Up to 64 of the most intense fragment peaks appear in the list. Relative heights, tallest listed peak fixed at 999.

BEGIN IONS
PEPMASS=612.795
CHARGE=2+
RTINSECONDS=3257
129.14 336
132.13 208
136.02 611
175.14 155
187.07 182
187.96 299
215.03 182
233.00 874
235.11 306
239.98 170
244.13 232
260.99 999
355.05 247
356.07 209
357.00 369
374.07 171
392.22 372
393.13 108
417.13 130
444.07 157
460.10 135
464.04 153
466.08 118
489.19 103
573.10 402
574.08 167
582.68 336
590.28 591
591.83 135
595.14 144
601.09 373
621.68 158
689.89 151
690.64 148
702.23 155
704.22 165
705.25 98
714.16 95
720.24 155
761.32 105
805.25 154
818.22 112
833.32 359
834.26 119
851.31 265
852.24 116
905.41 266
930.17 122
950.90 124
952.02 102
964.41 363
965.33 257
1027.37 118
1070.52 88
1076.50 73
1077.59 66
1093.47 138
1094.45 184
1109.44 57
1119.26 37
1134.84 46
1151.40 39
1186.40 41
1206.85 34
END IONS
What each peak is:
y1	132.13
imm Y	136.02
a2	233.00
b2	260.99
b3	374.07
y3	392.22
y3 M+1	393.13
b7^2+ or y7-18^2+	417.13
b6	704.22
b6 M+1	705.25
a7	805.25
b7	833.32
y7	851.31
y7 M+1	852.24
y8	964.41
y8 M+1	965.33
y9	1093.47
Possible peptides: {"MELSKDEPYL": "99%"}
Calculated mass: 1223.5744 Da | Intensity explained: 40% | Bonds covered: 6 of 9 | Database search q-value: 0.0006

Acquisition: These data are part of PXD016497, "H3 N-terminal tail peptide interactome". Derived from Xenopus laevis. Experimental condition: material: egg extract; extract: biotinylated H3.3 N-terminal tail peptide pull-down, streptavidin beads. Protease used: trypsin. Instrument = Orbitrap Fusion; fragmentation = HCD. Low-resolution MS/MS; allow 0.5 m/z on fragment masses.